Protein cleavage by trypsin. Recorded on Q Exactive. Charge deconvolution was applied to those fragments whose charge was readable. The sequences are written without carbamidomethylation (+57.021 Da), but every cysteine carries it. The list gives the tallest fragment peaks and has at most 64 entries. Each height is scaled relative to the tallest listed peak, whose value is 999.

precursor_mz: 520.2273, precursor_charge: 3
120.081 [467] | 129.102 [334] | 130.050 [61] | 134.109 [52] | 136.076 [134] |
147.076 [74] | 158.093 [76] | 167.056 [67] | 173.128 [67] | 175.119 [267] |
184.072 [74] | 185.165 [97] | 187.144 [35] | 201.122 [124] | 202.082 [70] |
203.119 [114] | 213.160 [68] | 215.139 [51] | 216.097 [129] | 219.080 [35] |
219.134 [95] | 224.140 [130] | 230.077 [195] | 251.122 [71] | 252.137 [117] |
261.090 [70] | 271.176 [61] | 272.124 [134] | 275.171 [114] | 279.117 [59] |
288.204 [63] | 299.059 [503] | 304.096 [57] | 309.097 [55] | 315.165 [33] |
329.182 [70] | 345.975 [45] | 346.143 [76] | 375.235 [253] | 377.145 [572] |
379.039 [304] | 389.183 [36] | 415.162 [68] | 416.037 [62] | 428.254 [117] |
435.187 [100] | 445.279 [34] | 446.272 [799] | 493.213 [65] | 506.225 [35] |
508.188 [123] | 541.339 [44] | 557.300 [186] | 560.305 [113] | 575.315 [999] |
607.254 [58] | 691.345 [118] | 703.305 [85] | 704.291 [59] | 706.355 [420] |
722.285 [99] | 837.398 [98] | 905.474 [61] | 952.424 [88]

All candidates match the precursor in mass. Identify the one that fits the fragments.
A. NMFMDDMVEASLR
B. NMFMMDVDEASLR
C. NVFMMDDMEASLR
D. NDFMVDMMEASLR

Answer: D
Counting the matched b and y ions gives 5 for A, 5 for B, 6 for C and 13 for D.

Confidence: 99%
Peak identities: 120.08 -> immonium F, 158.09 -> y1-NH3, 173.13 -> SL-CO internal, 175.12 -> y1, 201.12 -> SL internal, 202.08 -> a2, 230.08 -> b2, 251.12 -> FM-CO internal, 261.09 -> ME internal, 271.18 -> y2-NH3, 279.12 -> FM internal, 288.20 -> y2, 346.14 -> MVD internal, 375.24 -> y3, 377.15 -> b3, 446.27 -> y4, 493.21 -> DFMV internal, 508.19 -> b4, 557.30 -> y5-H2O, 575.32 -> y5, 607.25 -> b5, 706.36 -> y6, 722.29 -> b6, 837.40 -> y7, 952.42 -> y8